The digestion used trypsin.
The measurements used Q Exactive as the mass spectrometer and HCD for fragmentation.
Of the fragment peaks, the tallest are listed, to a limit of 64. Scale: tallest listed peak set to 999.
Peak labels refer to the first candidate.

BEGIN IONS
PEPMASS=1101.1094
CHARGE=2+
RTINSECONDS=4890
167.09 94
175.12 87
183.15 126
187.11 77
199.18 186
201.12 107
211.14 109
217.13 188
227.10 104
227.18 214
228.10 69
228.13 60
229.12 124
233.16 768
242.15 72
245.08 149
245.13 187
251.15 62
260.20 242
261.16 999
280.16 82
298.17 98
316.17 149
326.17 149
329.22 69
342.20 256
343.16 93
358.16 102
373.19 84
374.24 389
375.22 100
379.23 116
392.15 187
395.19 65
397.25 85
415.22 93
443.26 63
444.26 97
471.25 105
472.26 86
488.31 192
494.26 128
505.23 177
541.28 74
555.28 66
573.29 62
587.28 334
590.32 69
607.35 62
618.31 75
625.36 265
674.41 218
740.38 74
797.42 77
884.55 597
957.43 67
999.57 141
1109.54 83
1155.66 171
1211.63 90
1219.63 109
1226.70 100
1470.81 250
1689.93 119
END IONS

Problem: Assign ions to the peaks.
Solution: b2 = 261.16 | a2 = 233.16 | y8 = 884.55 | b3 = 374.24 | internal PFAGVD = 587.28 | internal PISVID = 625.36 | internal LLD = 342.20 | y14 = 1470.81 | y2 = 260.20 | y6 = 674.41 | internal IL = 227.18 | y4 = 488.31 | internal PF-CO = 217.13 | internal PF = 245.13 | internal IL-CO = 199.18 | y11 = 1155.66 | internal PFA = 316.17 | internal DE = 245.08 | internal DPI = 326.17 | y9 = 999.57 | internal PI-CO = 183.15 | internal LD = 229.12 | internal PI = 211.14 | internal IS = 201.12 | internal LLDE = 471.25 | internal EP = 227.10 | internal LDE = 358.16 | y12 = 1226.70 | y3 = 375.22 | internal PIS = 298.17 | internal AGVD = 343.16 | internal SVID = 415.22 | internal PFAGV = 472.26 | internal PFAG = 373.19 | internal PIS-H2O = 280.16 | internal SV = 187.11 | internal AGV = 228.13

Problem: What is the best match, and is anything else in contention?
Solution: FILLDEPFAGVDPISVIDIK
Confidence in the match: very strong, 99%

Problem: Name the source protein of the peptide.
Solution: Lipopolysaccharide export system ATP-binding protein LptB (lptB, P0A9V3), residues 158 to 177.

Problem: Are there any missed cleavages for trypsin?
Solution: Zero missed sites.

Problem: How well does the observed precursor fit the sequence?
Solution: The calculated m/z is 1101.1088, so the error is +0.5 ppm.

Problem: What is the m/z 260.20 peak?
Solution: The signal at m/z 260.20 corresponds to y2, namely the last 2 residues (IK), charge 1+.